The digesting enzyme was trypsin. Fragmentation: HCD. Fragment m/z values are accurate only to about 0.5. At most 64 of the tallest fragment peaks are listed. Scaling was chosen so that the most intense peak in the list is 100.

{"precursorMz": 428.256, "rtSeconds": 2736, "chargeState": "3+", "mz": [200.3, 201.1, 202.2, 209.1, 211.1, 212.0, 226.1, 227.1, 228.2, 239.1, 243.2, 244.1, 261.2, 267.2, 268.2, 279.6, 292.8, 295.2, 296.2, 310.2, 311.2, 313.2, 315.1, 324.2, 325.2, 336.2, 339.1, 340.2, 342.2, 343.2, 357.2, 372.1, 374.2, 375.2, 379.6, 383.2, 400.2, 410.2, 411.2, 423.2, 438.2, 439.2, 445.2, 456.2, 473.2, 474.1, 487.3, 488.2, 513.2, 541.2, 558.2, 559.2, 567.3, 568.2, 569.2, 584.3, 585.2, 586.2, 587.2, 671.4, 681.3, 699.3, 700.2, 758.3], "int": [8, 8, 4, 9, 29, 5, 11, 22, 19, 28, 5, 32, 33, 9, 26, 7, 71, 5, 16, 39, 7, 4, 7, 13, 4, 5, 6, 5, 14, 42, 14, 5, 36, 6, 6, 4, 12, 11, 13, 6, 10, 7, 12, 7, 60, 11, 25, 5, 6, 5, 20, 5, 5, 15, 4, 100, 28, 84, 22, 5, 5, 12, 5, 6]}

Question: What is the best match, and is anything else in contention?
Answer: THAYLLPLLNK
Est. probability: 99%
Competing matches: -

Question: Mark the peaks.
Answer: y(2) (261.2) | y(3) (374.2) | y(5) (584.3) | y(5)^2+ (292.8) | b(2) (239.1) | b(3) (310.2) | b(4) (473.2) | b(5) (586.2) | b(6) (699.3) | y(3)-NH3 (357.2) | a(2) (211.1) | a(4) (445.2) | y(4)^2+ or y(2)-NH3 (244.1) | y(4) or y(8)^2+ (487.3) | y(3) M+1 (375.2) | b(4) M+1 (474.1) | y(5) M+1 (585.2) | b(5) M+1 (587.2) | b(6) M+1 (700.2)